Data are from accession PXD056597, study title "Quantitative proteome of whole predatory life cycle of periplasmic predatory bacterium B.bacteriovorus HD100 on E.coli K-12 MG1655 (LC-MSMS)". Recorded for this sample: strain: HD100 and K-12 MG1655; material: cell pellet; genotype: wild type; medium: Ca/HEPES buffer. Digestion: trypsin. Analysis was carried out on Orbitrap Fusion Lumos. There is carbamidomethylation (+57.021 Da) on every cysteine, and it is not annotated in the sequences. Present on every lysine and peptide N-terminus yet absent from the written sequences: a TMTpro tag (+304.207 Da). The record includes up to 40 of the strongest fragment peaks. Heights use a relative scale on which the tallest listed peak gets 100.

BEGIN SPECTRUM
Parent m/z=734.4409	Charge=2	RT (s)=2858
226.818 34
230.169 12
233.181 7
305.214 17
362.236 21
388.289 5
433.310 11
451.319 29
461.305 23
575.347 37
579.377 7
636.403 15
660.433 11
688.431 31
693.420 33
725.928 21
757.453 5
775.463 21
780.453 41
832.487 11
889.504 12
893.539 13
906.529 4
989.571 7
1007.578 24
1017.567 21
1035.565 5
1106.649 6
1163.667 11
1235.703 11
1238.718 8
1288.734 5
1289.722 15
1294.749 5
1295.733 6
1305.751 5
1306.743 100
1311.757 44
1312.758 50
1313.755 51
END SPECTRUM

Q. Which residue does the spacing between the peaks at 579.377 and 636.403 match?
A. The gap equals 57.026 and corresponds to glycine (G), which has a residue mass of 57.021.

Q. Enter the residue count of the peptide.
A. Its length is 9 residues.

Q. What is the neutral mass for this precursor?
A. (m/z − 1.00728) × 2 = 1466.867 Da.

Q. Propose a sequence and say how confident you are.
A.
1) GVNLSGGQK	near certain, 99%

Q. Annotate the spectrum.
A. y1 (451.32); y2 (579.38); y3 (636.40); y4 (693.42); y5 (780.45); y6 (893.54); y7 (1007.58); y8 (1106.65); b1 (362.24); b2 (461.31); b3 (575.35); b4 (688.43); b5 (775.46); b6 (832.49); b7 (889.50); b8 (1017.57); y7-H2O (989.57); b5-H2O (757.45); a2 (433.31); a4 (660.43); precursor-NH3 2+ (725.93); whole tag (305.21)

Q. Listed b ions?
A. b1, b2, b3, b4, b5, b6, b7 and b8.

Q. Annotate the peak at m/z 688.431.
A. m/z 688.431 = b4; the first 4 residues (GVNL), charge 1+.